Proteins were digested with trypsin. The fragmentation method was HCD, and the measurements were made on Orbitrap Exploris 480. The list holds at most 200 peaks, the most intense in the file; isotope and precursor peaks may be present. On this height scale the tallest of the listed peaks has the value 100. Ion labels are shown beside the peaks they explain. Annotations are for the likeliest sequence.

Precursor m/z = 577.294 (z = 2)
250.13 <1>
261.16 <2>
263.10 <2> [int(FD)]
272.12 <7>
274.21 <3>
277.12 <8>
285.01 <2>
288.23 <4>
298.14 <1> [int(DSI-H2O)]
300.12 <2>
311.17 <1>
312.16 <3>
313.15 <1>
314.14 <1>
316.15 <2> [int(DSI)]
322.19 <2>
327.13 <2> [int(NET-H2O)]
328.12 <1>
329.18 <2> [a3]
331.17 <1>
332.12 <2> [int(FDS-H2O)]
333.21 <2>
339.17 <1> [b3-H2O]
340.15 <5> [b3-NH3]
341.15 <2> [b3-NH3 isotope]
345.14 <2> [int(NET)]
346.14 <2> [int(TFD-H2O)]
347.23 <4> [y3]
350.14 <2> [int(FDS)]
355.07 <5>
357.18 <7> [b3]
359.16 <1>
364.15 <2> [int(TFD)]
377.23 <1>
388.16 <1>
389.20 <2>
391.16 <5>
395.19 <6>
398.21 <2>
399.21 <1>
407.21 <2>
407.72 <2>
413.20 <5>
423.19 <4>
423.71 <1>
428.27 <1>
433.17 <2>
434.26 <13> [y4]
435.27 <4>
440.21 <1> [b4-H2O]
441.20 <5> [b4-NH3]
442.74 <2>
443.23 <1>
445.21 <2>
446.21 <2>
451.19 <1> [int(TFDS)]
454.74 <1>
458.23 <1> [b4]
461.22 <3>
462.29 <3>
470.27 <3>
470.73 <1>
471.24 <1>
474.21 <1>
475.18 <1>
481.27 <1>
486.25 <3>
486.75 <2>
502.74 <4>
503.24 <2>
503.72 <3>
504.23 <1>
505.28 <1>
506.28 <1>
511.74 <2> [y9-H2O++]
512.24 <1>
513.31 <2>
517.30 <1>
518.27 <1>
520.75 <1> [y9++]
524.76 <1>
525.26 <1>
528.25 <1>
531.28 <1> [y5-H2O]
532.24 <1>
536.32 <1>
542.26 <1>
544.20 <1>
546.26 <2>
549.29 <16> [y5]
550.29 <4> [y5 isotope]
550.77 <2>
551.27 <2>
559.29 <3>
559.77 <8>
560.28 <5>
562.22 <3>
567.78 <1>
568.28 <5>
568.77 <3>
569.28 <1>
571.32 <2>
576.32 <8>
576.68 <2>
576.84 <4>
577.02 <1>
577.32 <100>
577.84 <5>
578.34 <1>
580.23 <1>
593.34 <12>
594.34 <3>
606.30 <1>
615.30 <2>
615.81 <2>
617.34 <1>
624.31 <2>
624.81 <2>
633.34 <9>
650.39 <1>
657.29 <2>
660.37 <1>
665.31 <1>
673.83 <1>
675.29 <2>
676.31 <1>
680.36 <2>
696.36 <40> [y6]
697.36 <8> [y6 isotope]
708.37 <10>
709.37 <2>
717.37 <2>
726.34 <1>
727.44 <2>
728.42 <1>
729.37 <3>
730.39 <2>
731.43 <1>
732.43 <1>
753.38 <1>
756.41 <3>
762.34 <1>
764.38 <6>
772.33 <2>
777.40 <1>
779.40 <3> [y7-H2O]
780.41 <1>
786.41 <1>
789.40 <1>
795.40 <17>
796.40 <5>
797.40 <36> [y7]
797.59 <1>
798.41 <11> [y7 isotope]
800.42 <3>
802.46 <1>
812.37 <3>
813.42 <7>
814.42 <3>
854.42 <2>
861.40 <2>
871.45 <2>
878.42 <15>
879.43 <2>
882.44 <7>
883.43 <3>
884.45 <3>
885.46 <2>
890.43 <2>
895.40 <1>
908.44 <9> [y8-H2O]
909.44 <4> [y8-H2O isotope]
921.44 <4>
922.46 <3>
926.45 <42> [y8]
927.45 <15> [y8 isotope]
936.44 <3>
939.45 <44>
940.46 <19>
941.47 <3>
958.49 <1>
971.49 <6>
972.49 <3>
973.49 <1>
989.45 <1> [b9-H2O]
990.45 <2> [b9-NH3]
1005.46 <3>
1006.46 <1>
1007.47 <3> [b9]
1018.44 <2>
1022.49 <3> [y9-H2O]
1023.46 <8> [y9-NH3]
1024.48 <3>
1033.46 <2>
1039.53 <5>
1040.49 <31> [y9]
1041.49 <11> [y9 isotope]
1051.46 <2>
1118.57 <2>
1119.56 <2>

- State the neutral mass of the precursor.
  1152.573 Da, found by subtracting 1.00728 from the m/z and multiplying the difference by 2.

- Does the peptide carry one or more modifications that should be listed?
  No, none to report.

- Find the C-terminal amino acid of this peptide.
  That is lysine (K).

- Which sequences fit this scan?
  LNETFDSISK [90%]

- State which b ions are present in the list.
  b3, b4 and b9.

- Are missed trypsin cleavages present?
  Missed cleavages: none.

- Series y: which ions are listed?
  y3, y4, y5, y6, y7, y8 and y9.